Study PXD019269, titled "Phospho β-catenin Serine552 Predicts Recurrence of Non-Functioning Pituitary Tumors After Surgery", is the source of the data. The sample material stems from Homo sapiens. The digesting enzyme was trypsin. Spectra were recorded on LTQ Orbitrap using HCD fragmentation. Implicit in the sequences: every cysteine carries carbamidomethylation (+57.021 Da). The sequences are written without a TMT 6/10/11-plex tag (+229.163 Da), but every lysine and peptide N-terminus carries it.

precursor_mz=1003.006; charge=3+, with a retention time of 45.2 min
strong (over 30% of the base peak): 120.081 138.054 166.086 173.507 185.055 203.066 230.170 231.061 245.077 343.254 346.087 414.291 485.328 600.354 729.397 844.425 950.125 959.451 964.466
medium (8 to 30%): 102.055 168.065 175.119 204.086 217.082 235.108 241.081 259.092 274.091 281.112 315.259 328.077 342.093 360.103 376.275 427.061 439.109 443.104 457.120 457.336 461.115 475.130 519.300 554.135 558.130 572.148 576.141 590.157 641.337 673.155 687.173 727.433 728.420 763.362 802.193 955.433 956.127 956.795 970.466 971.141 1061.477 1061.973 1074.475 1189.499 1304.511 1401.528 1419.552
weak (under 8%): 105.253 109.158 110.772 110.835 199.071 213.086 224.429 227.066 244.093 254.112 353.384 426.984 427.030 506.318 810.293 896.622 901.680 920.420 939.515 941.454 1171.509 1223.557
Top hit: LAADEDDDDDDEEDDDEDDDDDDF (0.99)
Modified residues: only the fixed ones | Molecular formula: C113[13C]4H160N25[15N]O67 | Intensity explained: 44% | Protein's organism: Homo sapiens | Observed mass: 3005.996 Da | Peptide ends: one end was not made by the enzyme
Peak identities: E immonium = 102.055; F immonium = 120.081; y1 = 166.086; whole tag = 230.170; y2 = 281.112; a1 = 315.259; DED-H2O internal = 342.093; b1 = 343.254; DDD internal = 346.087; DED internal = 360.103; b2 = 414.291; a3 = 457.336; DDDD internal = 461.115; DEDD internal = 475.130; b3 = 485.328; b4 = 600.354; b5 = 729.397; b6 = 844.425; b7 = 959.451; b8 = 1074.475; b9 = 1189.499; b11 = 1419.552